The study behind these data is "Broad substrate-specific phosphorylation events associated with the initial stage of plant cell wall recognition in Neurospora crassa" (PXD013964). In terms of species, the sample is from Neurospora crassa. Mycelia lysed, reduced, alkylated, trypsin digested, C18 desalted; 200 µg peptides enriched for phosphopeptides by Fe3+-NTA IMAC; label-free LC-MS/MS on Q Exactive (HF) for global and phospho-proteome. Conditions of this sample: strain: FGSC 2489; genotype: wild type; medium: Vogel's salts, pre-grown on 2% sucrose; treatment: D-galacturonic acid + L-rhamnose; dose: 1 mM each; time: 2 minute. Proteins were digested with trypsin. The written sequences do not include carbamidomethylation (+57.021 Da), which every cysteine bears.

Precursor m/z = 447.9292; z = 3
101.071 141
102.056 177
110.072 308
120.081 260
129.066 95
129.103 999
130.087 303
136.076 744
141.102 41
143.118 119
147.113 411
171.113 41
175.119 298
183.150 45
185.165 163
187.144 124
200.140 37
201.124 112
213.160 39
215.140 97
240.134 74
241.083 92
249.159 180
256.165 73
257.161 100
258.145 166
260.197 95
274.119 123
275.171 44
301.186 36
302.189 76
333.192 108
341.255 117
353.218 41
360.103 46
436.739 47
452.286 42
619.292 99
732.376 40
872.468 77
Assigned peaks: y_1 +K = 147.113 | y_2 +Q = 275.171 | b_3 +IKV = 341.255 | y_1-H2O = 129.103 | y_1-NH3 = 130.087 | y_2-H2O = 257.161 | y_2-NH3 = 258.145 | imm(Q) = 101.071 | imm(E) = 102.056
Best hit: IKVLEQENLQK, high, 90%
Mods: none | Elemental formula: C59H104N16O19 | Monoisotopic mass: 1340.7664 Da | Explained intensity: 39% | Cleavages seen: 3 of 10 | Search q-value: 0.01 | Taxon: Neurospora crassa | Neutral mass: 1340.766 Da